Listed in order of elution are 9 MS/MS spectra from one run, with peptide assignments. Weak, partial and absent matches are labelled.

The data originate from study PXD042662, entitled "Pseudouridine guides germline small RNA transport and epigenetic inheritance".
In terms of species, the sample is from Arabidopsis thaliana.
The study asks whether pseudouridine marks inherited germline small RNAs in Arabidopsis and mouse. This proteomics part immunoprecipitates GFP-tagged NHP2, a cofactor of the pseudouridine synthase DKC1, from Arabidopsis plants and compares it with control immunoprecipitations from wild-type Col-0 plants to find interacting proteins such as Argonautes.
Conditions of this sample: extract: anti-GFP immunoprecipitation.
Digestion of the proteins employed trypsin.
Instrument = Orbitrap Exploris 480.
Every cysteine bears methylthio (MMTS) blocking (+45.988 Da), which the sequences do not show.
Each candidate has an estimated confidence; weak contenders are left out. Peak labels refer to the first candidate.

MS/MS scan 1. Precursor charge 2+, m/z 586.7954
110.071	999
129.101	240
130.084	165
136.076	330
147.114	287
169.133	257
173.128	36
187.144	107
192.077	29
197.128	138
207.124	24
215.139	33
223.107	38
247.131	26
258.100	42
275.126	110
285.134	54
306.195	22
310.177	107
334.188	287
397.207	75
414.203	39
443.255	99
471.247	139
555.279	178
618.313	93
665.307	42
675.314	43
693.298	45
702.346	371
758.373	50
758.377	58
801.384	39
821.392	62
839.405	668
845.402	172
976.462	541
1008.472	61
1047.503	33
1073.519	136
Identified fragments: 110.07 is imm(H), 839.41 is y7, 976.46 is y8, 702.35 is y6, 136.08 is imm(Y), 334.19 is b3, 147.11 is y1, 169.13 is a2, 129.10 is y1-H2O, 555.28 is y5, 845.40 is b8-H2O, 130.08 is y1-NH3, 471.25 is b4, 197.13 is b2, 275.13 is int. HH, 310.18 is y2, 618.31 is b5, 397.21 is y3, 821.39 is y7-H2O, 1008.47 is b9-H2O, 285.13 is int. HF, 758.37 is b7-H2O, 1047.50 is y9, 247.13 is int. HH-CO, 306.20 is a3
Peptide matches:
1) [Delta:H(2)C(2)]-VAHHFGTSYK, 0.90
Calculated mass: 1171.5774 Da

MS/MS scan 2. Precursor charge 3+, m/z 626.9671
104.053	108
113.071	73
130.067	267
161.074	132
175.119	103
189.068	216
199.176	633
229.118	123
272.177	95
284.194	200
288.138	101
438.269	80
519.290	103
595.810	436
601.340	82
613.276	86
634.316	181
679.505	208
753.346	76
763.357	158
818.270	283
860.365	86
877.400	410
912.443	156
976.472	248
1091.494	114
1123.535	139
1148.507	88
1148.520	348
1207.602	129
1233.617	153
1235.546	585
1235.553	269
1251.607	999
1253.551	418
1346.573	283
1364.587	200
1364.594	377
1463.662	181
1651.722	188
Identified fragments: 877.40 is y7, 1364.59 is y12, 1148.52 is y10, 1346.57 is y12-H2O, 1235.55 is y11, 976.47 is y8, 284.19 is b3, 1651.72 is y15, 634.32 is y5, 1463.66 is y13, 763.36 is y6, 1091.49 is y9, 104.05 is imm(M), 175.12 is y1, 519.29 is y4, 288.14 is int. GMV
Peptide matches:
1) ILGMVESGDVNEDESKR picked at isotope +1, 0.99
Calculated mass: 1876.8837 Da

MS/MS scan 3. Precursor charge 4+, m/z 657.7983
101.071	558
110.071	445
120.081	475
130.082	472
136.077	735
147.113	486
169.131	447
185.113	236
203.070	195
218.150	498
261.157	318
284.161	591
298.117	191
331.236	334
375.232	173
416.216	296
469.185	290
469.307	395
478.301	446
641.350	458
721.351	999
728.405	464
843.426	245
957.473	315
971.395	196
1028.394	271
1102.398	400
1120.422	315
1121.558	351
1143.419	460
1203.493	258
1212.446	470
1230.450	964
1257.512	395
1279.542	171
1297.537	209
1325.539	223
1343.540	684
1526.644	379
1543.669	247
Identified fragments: 1230.45 is b11, 136.08 is imm(Y), 1343.54 is b12, 101.07 is imm(Q), 218.15 is y2, 147.11 is y1, 120.08 is imm(F), 1212.45 is b11-H2O, 728.41 is y6, 478.30 is y4, 110.07 is imm(H), 1102.40 is b10, 1526.64 is b14-NH3, 331.24 is y3, 957.47 is y8, 1543.67 is b14, 843.43 is y7, 1325.54 is b12-H2O, 203.07 is b2
Peptide matches:
1) SN[Deamidated]GSDDHHNHQLLSQNDSYFLAK, 0.95
Calculated mass: 2627.1637 Da

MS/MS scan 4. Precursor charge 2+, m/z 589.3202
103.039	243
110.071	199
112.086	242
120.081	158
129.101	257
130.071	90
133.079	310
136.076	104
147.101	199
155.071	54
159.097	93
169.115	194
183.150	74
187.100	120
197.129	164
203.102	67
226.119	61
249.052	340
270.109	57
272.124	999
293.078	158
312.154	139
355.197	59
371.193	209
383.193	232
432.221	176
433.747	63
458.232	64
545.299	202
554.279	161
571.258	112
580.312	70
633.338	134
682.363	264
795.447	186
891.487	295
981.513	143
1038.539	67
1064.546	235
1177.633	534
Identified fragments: 1177.63 is precursor, 682.36 is y7, 129.10 is y1-H2O, 383.19 is b4, 545.30 is y6, 110.07 is imm(H), 795.45 is y8, 432.22 is y5, 197.13 is b2, 981.51 is y10, 312.15 is b3, 633.34 is b6, 580.31 is precursor-H2O++, 1038.54 is y11, 433.75 is y9++, 355.20 is a4
Peptide matches:
1) [Delta:H(2)C(2)]-IGDALHIGGGNK, 0.80
2) other, 0.20

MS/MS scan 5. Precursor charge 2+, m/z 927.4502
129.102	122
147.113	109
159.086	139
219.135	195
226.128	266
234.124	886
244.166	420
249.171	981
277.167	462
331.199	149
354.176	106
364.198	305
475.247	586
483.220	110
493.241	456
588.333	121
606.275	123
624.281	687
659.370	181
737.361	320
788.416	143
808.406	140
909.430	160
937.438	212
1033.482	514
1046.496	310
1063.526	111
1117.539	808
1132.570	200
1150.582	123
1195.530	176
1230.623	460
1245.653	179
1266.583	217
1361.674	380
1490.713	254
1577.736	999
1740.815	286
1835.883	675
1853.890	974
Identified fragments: 1577.74 is y15, 249.17 is a2, 1853.89 is precursor, 1117.54 is y11, 624.28 is b5, 475.25 is y5, 277.17 is b2, 1230.62 is y12, 493.24 is b4, 244.17 is y2, 1361.67 is y13, 737.36 is b6, 1046.50 is y10, 364.20 is b3, 1490.71 is y14, 1266.58 is b11, 937.44 is b8, 659.37 is y7, 1195.53 is b10, 331.20 is y3, 788.42 is y8, 808.41 is b7, 606.28 is b5-H2O, 129.10 is y1-H2O, 588.33 is y6, 147.11 is y1
Peptide matches:
1) [Delta:H(2)C(2)]-LHSEMIAEEEAIGSSPK, 0.80
2) other, 0.20

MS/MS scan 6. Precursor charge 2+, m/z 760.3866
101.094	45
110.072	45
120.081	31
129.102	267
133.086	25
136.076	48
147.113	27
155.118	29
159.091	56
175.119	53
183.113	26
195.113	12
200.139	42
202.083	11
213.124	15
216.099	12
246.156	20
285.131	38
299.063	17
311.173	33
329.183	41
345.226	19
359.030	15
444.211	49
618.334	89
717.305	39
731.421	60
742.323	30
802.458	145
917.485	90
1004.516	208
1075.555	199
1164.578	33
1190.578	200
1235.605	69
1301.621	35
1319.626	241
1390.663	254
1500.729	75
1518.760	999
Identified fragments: 1518.76 is precursor, 1390.66 is y13, 1319.63 is y12, 1004.52 is y9, 1190.58 is y11, 1075.56 is y10, 802.46 is y7, 917.49 is y8, 618.33 is y5, 731.42 is y6, 159.09 is imm(W), 175.12 is y1, 444.21 is b4, 200.14 is b2, 329.18 is b3, 717.31 is b7, 1301.62 is y12-H2O, 311.17 is b3-H2O, 183.11 is b2-NH3, 246.16 is y2, 345.23 is y3
Peptide matches:
1) KAEDASDALSWVAR picked at isotope +1, 0.90
Calculated mass: 1517.7474 Da

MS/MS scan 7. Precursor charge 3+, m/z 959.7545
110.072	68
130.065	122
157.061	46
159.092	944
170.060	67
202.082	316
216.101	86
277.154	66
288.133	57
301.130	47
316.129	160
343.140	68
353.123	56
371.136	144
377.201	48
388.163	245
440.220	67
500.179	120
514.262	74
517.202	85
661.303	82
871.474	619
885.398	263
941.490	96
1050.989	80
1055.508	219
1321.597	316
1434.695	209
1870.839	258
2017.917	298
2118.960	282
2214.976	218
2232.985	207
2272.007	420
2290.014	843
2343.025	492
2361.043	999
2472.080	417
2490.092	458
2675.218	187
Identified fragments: 2361.04 is y21, 159.09 is imm(W), 2290.01 is y20, 2343.03 is y21-H2O, 2490.09 is y22, 2272.01 is y20-H2O, 2472.08 is y22-H2O, 1321.60 is y11, 202.08 is b2, 2017.92 is y17, 2118.96 is y18, 885.40 is y7, 1870.84 is y16, 388.16 is b3, 1055.51 is y9, 2214.98 is y19-H2O, 1434.70 is y12, 2232.99 is y19, 316.13 is int. WE, 371.14 is b3-NH3, 500.18 is b4-NH3, 517.20 is b4, 661.30 is y11++, 1050.99 is y18-H2O++, 514.26 is y4, 110.07 is imm(H), 288.13 is int. WE-CO, 377.20 is y3, 301.13 is int. NW
Peptide matches:
1) SNWEAGNTFTCSVLHEGLHN[Ammonia-loss]HHTEK, 0.70
2) other, 0.30

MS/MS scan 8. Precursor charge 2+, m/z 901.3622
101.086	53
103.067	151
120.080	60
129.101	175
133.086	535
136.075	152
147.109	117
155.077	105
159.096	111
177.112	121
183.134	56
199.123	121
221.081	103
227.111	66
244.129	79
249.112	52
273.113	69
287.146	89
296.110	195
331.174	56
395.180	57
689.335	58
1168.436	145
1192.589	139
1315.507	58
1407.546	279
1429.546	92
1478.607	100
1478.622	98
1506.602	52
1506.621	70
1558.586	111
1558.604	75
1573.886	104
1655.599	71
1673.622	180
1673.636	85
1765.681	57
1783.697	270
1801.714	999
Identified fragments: 1801.71 is precursor, 1407.55 is b11, 296.11 is y2, 1673.62 is y13, 129.10 is y1-H2O, 136.08 is imm(Y), 1168.44 is y9, 1478.62 is a12, 1429.55 is y11, 244.13 is b2, 1558.60 is y12, 1655.60 is b13, 1506.62 is b12, 120.08 is imm(F), 1315.51 is y10, 395.18 is y3
Peptide matches:
1) KDENFGEWYSEVCK + a sodium ion in place of a proton (+21.982 Da) (site open), 0.90

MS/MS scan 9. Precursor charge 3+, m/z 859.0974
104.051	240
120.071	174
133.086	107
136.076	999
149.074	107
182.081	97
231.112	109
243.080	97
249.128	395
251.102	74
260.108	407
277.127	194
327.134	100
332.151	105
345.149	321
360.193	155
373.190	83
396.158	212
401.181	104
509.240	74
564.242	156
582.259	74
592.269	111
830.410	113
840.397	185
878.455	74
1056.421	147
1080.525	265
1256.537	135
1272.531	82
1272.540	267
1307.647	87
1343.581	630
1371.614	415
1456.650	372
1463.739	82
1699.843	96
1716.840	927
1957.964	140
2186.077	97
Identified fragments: 1080.53 is y10, 104.05 is imm(M), 840.40 is b16-H2O++, 1957.96 is y19, 2186.08 is y21, 1307.65 is y12, 1463.74 is y14, 878.46 is y8
Peptide matches:
1) EFLDISGNHVGVNIN[Deamidated]SMTSLVAEK, 0.50
2) other, 0.50